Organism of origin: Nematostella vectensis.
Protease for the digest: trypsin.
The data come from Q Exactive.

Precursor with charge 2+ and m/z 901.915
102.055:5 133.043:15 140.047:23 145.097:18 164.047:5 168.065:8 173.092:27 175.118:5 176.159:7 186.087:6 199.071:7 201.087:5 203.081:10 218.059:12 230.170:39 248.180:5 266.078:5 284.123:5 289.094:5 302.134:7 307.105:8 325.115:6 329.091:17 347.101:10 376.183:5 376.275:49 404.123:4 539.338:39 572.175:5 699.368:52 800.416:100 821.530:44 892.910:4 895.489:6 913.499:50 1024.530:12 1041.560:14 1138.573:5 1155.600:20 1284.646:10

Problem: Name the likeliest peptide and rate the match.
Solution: TAEGC(+57.02)ENQLTC(+57.02)YK(+229.16)
Est. probability: 0.99
Other contenders: n/a

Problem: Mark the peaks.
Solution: E immonium (102.055), C(cam) immonium (133.043), a2 (145.097), b2 (173.092), internal-AE (201.087), internal-GC(+57.02) (218.059), cleaved tag (230.170), b3-18 (284.123), b3 (302.134), internal-EGC(+57.02)-18 (329.091), internal-EGC(+57.02) (347.101), y1 (376.275), internal-C(+57.02)EN (404.123), y2 (539.338), y3 (699.368), y4 (800.416), p-18^2 (892.910), y5-18 (895.489), y5 (913.499), y6-17 (1024.530), y6 (1041.560), y7-17 (1138.573), y7 (1155.600), y8 (1284.646)

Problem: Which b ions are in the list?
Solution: b2 and b3.

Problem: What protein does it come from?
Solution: Uncharacterized protein (NEMVEDRAFT_v1g240988, A7RVK1), residues 218 to 230.

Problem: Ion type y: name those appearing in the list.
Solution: y1, y2, y3, y4, y5, y6, y7 and y8.